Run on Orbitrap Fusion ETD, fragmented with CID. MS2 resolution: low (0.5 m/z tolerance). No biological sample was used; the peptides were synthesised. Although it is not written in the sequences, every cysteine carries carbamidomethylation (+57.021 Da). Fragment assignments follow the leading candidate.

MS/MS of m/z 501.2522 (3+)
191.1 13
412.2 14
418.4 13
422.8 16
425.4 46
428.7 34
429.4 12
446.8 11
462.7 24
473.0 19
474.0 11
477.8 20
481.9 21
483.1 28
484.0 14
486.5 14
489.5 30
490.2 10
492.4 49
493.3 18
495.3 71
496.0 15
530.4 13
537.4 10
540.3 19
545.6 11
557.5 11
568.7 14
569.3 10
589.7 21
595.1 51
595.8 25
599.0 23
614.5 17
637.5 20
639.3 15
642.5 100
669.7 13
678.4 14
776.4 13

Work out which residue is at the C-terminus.
K = lysine.

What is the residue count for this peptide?
Its length is 13 residues.

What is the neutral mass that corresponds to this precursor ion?
Taking the proton mass 1.00728 off the m/z and then multiplying by 3 gives 1500.735 Da.

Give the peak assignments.
y3 at 412.2, y4 at 540.3, y5 at 639.3, y9^2 at 530.4, y10^2 at 599.0, y11^2 at 642.5, y11^3 at 428.7, y12^3 at 477.8, b9^2 at 481.9, b11^2 at 614.5, b12^2 at 678.4, a2 at 191.1, p-H2O^3 at 495.3

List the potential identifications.
  AFSHGSYLVQHQK [90%]

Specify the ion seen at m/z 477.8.
m/z 477.8 corresponds to y12^3, i.e. the last 12 residues (FSHGSYLVQHQK), charge 3+.

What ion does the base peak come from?
m/z 642.5: y11^2, the last 11 residues (SHGSYLVQHQK), charge 2+.